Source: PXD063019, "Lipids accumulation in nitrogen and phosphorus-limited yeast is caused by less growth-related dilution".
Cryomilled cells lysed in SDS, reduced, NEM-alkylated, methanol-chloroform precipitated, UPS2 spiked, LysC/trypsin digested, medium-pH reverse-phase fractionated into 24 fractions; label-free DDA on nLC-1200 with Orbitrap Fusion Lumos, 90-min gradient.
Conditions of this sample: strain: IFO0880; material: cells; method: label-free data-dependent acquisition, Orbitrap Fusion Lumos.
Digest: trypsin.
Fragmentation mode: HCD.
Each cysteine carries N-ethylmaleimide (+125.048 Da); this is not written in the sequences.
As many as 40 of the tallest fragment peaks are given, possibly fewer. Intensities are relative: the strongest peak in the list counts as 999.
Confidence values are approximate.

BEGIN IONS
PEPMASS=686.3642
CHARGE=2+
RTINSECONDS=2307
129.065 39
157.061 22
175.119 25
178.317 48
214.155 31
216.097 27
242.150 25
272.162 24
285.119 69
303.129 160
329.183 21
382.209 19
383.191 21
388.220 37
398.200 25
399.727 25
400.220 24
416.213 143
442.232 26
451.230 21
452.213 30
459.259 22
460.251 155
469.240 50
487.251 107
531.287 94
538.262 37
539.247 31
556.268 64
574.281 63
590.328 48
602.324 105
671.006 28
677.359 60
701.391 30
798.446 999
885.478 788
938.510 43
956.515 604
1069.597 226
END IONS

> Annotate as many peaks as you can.
175.12 [y1], 460.25 [y4], 531.29 [y5], 602.32 [y6], 701.39 [y7], 798.45 [y8], 399.73 [y8^2], 885.48 [y9], 956.52 [y10], 1069.60 [y11], 303.13 [b3], 416.21 [b4], 487.25 [b5], 574.28 [b6], 938.51 [y10-18], 590.33 [y12-18^2], 157.06 [b2-18], 285.12 [b3-18], 398.20 [b4-18], 469.24 [b5-18], 556.27 [b6-18], 388.22 [a4], 677.36 [prec-18^2], 214.16 [internal-QL-28], 216.10 [internal-SQ], 242.15 [internal-QL], 272.16 [internal-LAS], 329.18 [internal-SQL], 400.22 [internal-SQLA]

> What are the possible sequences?
SSQLASPVAAPTSR (0.99)

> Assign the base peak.
The signal at m/z 798.446 corresponds to y8, namely the last 8 residues (PVAAPTSR), charge 1+.

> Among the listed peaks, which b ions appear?
b3, b4, b5 and b6.

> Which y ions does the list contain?
y1, y4, y5, y6, y7, y8, y9, y10 and y11.